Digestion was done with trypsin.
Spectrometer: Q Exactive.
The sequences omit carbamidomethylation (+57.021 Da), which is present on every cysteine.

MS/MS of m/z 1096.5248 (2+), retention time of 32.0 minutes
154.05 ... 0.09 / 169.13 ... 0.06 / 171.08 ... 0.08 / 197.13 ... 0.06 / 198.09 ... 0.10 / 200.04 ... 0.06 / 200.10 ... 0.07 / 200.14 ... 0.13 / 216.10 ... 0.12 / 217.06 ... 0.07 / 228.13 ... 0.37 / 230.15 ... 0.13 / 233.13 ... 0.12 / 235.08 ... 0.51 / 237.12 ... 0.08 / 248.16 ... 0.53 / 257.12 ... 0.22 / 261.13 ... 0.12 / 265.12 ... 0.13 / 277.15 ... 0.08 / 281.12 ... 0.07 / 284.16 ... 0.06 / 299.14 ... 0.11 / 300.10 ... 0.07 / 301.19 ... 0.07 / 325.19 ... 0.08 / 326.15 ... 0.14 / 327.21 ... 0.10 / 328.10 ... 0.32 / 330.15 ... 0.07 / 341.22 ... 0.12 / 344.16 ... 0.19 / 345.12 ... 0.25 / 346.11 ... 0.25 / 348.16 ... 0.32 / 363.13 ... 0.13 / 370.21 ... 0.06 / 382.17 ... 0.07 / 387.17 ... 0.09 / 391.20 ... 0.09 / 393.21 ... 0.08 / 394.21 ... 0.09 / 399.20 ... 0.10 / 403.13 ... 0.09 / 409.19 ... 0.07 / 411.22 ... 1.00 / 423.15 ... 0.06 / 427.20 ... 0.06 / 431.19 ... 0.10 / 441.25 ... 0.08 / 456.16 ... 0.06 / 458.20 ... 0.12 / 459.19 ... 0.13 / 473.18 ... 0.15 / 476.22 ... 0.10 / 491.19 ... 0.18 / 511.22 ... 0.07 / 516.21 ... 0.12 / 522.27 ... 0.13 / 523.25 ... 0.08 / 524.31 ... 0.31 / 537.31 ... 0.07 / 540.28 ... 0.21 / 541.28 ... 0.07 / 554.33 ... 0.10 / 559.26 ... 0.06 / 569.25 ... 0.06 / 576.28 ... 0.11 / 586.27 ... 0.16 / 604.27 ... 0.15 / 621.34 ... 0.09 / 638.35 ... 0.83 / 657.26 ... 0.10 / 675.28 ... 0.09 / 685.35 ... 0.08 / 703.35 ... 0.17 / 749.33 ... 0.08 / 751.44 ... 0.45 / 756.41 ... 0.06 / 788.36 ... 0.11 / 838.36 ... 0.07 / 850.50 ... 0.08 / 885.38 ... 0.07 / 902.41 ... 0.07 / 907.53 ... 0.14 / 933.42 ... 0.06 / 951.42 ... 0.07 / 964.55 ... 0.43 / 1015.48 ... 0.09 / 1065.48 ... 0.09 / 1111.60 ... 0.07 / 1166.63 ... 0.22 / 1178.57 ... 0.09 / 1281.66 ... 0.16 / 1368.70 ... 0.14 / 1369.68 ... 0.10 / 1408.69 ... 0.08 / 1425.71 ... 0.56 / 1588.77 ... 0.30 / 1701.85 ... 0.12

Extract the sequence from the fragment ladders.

The precursor ion at m/z 1096.5248 carries charge 2+, so its neutral mass is 2191.035 Da.

In the y series, reading runs from the C-terminus and begins at water plus a proton (19.018):
y2 248.16: +229.14 = maybe K + T; order not shown
y3 411.22: +163.06 = Y
y4 524.31: +113.09 = L/I
y5 638.35: +114.04 = N
y6 751.44: +113.09 = L/I
y7 850.50: +99.06 = V
y8 907.53: +57.03 = G
y9 964.55: +57.02 = G
y11 1166.63: +202.08 = maybe A + M, or T + T; order not shown
y12 1281.66: +115.03 = D
y13 1368.70: +87.04 = S
y14 1425.71: +57.01 = G
y15 1588.77: +163.06 = Y
y16 1701.85: +113.08 = L/I
How far from the last y ion to MH+? 490.19 = an unread stretch

b series, N-terminal end first, starting from the mass of a proton (1.007):
b? 257.12: +256.11 = possibly Q + Q
b? 344.16: +87.04 = S
b? 491.19: +147.03 = M(+15.99)
b? 604.27: +113.08 = L/I

From these steps alone: [256.11]SM(ox)LYGSD[202.08]GGVLNLY[229.14]. Any L could be I.

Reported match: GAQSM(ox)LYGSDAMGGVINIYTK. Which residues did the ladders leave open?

- GAQ: calculated 256.117, observed 256.11
- AM: calculated 202.078, observed 202.08
- TK: calculated 229.143, observed 229.14
Whole peptide: calculated 2191.029 Da, measured 2191.035.

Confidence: confident
Peak labels:
internal-QS-H2O	198.09
internal-AQ	200.10
internal-IN-CO	200.14
internal-QS	216.10
internal-SM(ox)-H2O	217.06
internal-IN	228.13
y2-H2O	230.15
internal-M(ox)L-CO	233.13
internal-SM(ox)	235.08
internal-YT-CO	237.12
y2	248.16
b3	257.12
internal-M(ox)L	261.13
internal-YT	265.12
internal-LY	277.15
b4-H2O	326.15
internal-VIN	327.21
internal-SM(ox)L-H2O	330.15
internal-INI	341.22
b4	344.16
internal-QSM(ox)-H2O	345.12
internal-SM(ox)L	348.16
internal-QSM(ox)	363.13
internal-NIY	391.20
y3-H2O	393.21
y3	411.22
internal-YGSD	423.15
b5-CH4SO	427.20
b5-H2O	473.18
internal-QSM(ox)L	476.22
b5	491.19
internal-SM(ox)LY	511.22
y4	524.31
b6-CH4SO	540.28
a6	576.28
b6-H2O	586.27
b6	604.27
y5	638.35
b7-CH4SO	703.35
b7-H2O	749.33
y6	751.44
y7	850.50
y8	907.53
y9	964.55
y11	1166.63
y12	1281.66
y13	1368.70
y14-NH3	1408.69
y14	1425.71
y15	1588.77
y16	1701.85